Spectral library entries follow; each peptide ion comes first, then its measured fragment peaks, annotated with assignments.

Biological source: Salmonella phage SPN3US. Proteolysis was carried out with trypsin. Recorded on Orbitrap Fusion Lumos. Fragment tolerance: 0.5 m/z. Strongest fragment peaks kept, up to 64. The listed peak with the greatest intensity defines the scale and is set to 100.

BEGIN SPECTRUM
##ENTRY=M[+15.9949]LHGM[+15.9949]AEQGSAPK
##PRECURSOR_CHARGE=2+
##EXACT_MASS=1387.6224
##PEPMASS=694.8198
m/z;intensidade [%];atribuição
110.11;26;imm(H)
129.08;18;y1-18
147.10;10;y1
169.15;8;
195.20;7;
226.11;14;y2-18
233.17;25;a2
244.19;100;y2
315.25;9;y3
316.21;9;
334.24;13;
336.19;6;
391.28;6;
398.25;21;b3
402.27;7;y4
459.28;7;y5
473.35;8;
511.49;7;
515.34;8;
516.43;7;
519.45;7;
532.84;34;
533.46;9;
537.64;9;
556.00;13;y11-18(2+)
564.77;55;y11(2+)
565.45;12;
566.38;7;
572.43;7;
581.42;10;
587.18;7;y6
587.83;10;
591.36;7;
599.57;7;
602.17;9;b5
608.43;6;
609.60;8;
617.10;10;
618.35;7;
619.70;7;
621.11;12;
621.96;13;
631.00;22;
640.19;7;
645.71;8;
651.68;9;
652.63;7;
663.00;86;
673.16;6;b6
677.22;11;
678.22;6;
684.93;8;
685.85;10;prec-18(2+)
716.45;8;y7
738.34;6;
787.59;6;y8
870.59;6;
885.43;8;
927.48;24;
991.51;23;y10
1063.53;10;
1064.55;8;
1081.52;15;
1145.49;6;b11
END SPECTRUM
Confidence in the match: 99%

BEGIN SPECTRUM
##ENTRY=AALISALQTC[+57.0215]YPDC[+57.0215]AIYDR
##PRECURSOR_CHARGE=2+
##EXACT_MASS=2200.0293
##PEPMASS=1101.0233
m/z;intensidade [%];atribuição
129.17;13;
143.08;14;b2
175.11;62;y1
185.11;15;
199.14;22;
211.16;27;
212.13;20;
227.11;13;
230.12;15;
242.11;11;
244.08;15;
254.10;18;
255.21;11;
256.13;100;b3
257.17;31;
272.11;25;y2-18
273.18;11;
283.18;42;
284.09;17;
298.22;18;
299.14;11;
301.18;12;
314.21;12;
325.21;28;
326.22;12;
327.15;11;
341.23;23;a4
343.25;20;
368.16;13;
369.23;27;b4
373.18;16;
385.28;15;
396.27;72;
397.23;23;
411.33;11;
414.22;48;
415.20;15;
438.21;12;b5-18
444.12;15;
453.19;34;y3
454.16;16;
456.20;23;b5
482.21;17;
499.32;15;a6
509.25;34;b6-18
510.19;11;b6-18 isotope
527.23;37;b6
528.27;24;
542.27;11;
566.31;14;y4
637.36;12;y5
640.32;15;b7
641.32;13;
797.25;48;y6
798.27;41;
799.35;16;
1009.29;51;y8
1010.38;63;
1011.38;27;
1173.42;18;
1174.35;15;
1333.44;12;
1334.37;12;
1435.50;13;
END SPECTRUM
Confidence in the match: 99%

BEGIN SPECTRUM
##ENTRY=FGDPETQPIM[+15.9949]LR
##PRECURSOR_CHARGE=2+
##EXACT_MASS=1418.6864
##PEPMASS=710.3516
m/z;intensidade [%];atribuição
120.01;59;
175.17;11;y1
177.10;5;a2
185.17;6;
195.11;4;
199.12;29;
205.08;11;b2
212.23;5;
213.07;9;
227.06;47;
230.05;7;
261.16;4;
288.17;8;y2
310.05;11;
314.15;4;
320.10;22;b3
324.16;5;
327.26;6;
328.09;22;
342.08;10;
345.23;9;
358.10;4;
371.11;4;
399.08;5;b4-18
407.23;4;
411.05;4;
417.21;4;
425.17;5;
428.38;5;
435.22;9;y3
438.19;11;y7(2+)
443.16;4;
456.16;10;
484.42;4;
509.69;7;
518.52;6;
528.26;4;b5-18
532.49;4;
541.76;14;y9-18(2+)
546.14;5;b5
550.79;12;y9(2+)
554.23;4;
564.33;5;
581.32;83;
582.37;6;
628.37;6;
629.32;4;
645.29;100;y5
646.23;10;y5 isotope
647.23;8;b6
691.32;4;
692.25;8;
756.28;4;y6-17
773.38;20;y6
775.28;4;b7
810.39;42;
811.35;4;
874.42;40;y7
875.33;4;y7 isotope
939.43;13;
985.62;4;
1003.39;10;y8
1036.50;27;
1100.48;11;y9
END SPECTRUM
Confidence in the match: 99%

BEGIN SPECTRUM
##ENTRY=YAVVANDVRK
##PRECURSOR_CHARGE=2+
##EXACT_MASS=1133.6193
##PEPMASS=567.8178
m/z;intensidade [%];atribuição
120.08;82;
129.14;91;y1-18
130.09;45;
136.11;33;
147.11;100;y1
171.16;21;
175.16;19;
197.19;26;
198.21;17;
199.20;13;
207.15;36;a2
208.29;11;
213.12;16;
214.16;9;
227.26;7;
235.19;90;b2
236.18;26;
247.18;14;
275.11;9;
276.22;18;
289.27;7;
294.22;81;
297.18;7;
326.18;22;
327.20;34;
328.31;12;
334.22;33;b3
335.23;17;
337.28;11;
338.31;18;
339.27;9;
355.28;18;
356.30;41;
394.15;7;
401.44;12;y7(2+)
402.22;31;y3
403.29;12;
405.23;9;a4
406.21;7;
409.26;9;
410.27;7;
422.24;9;
451.17;25;
454.30;7;
455.23;22;
486.76;12;
504.28;18;b5
524.34;7;
533.34;11;
540.34;20;
550.32;50;
551.31;19;
559.46;7;
631.29;11;y5
632.34;16;
674.33;7;
702.35;37;y6
703.37;54;
745.29;8;
801.42;26;y7
802.42;51;
900.36;10;
901.48;32;
972.55;8;
END SPECTRUM
Confidence in the match: 99%